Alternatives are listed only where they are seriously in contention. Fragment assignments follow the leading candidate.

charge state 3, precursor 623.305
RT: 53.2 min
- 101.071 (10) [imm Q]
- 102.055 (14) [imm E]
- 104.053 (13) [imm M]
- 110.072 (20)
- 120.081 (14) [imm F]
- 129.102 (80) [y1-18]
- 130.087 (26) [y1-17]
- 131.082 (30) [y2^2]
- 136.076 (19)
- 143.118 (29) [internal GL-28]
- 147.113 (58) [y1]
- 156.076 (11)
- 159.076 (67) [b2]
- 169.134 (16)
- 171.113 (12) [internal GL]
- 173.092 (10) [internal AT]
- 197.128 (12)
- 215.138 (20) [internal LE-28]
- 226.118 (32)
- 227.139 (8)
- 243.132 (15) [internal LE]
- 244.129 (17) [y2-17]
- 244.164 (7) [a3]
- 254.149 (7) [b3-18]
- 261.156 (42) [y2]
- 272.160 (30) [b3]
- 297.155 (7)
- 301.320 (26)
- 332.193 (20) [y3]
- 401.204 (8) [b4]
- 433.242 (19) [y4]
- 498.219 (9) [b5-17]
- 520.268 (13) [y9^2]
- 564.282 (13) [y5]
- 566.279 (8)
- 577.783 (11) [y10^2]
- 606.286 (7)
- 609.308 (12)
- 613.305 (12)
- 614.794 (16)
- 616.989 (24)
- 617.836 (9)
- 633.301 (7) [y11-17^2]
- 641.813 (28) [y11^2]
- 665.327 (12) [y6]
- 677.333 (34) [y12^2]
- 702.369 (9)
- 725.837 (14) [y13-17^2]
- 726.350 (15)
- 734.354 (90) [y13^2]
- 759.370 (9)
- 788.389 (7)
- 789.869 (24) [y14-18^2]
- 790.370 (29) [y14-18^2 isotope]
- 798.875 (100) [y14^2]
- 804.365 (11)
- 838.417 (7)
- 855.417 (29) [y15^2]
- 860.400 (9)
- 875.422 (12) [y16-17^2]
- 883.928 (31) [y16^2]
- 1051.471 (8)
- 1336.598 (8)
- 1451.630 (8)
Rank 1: TGLENAQDRFATMTANK (99%)
Modified residues: none
Formula: C77H126N24O28S
Theoretical neutral mass: 1866.8894 Da
Explained intensity: 75%
Source protein: E3 SUMO-protein ligase RanBP2 (Ranbp2, Q9ERU9)
Location: 1394-1410
Species: Mus musculus

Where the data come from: Sample species: Mus musculus. Experimental condition: strain: C57BL/10J; extract: SDS lysate, MED FASP LysC and trypsin digest. Proteins were subjected to digestion with trypsin. Spectra were acquired by HCD fragmentation; the instrument was Q Exactive HF.